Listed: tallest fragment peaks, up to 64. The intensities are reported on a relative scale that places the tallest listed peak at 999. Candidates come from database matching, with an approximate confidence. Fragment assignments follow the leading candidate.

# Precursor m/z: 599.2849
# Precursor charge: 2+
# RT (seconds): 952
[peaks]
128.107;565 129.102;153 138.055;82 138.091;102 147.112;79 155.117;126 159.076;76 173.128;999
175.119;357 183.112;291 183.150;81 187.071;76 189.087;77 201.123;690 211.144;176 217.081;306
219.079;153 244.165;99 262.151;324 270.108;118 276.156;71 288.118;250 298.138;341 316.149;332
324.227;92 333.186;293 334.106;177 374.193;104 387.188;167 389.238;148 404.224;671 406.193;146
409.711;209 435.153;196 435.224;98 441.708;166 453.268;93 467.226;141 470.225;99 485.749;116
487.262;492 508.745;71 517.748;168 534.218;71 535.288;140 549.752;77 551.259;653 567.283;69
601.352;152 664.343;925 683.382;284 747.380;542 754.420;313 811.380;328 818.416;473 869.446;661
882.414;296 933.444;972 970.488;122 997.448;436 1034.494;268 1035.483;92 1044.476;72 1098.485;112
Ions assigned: [(175.119, "y(1) +R"), (262.151, "y(2) +S"), (333.186, "y(3) +A"), (404.224, "y(4) +A"), (551.259, "y(5) +M[+15.9949]"), (664.343, "y(6) +L"), (811.380, "y(7) +M[+15.9949]"), (406.193, "y(7)++"), (882.414, "y(8) +A"), (441.708, "y(8)++"), (997.448, "y(9) +D"), (1098.485, "y(10) +T"), (549.752, "y(10)++"), (201.123, "b(2) +VT"), (316.149, "b(3) +D"), (387.188, "b(4) +A"), (534.218, "b(5) +M[+15.9949]"), (487.262, "y(5)-CH4SO"), (747.380, "y(7)-CH4SO"), (374.193, "y(7)-CH4SO++"), (818.416, "y(8)-CH4SO"), (409.711, "y(8)-CH4SO++"), (933.444, "y(9)-CH4SO"), (1034.494, "y(10)-CH4SO"), (517.748, "y(10)-CH4SO++"), (183.112, "b(2)-H2O"), (298.138, "b(3)-H2O"), (470.225, "b(5)-CH4SO"), (173.128, "a(2)"), (567.283, "p-CH4SO++"), (159.076, "internal AS"), (187.071, "internal DA"), (189.087, "internal TD-CO"), (217.081, "internal TD"), (219.079, "internal AM[+15.9949]"), (270.108, "internal TDA-H2O"), (288.118, "internal TDA"), (334.106, "internal DAM[+15.9949]"), (435.153, "internal TDAM[+15.9949]")]
Assignment: VTDAM[+15.9949]LM[+15.9949]AASR
Confidence: 99%
Modifications: oxidation on M5 and oxidation on M7
Calculated monoisotopic mass: 1196.5529 Da
Mass error: +1.9 ppm
Bonds covered: 10 of 10
Measured neutral mass: 1196.555 Da
Residues whose order the peaks leave open: none

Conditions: Cleavage enzyme: trypsin. Fragmentation by HCD; spectra measured on Q Exactive.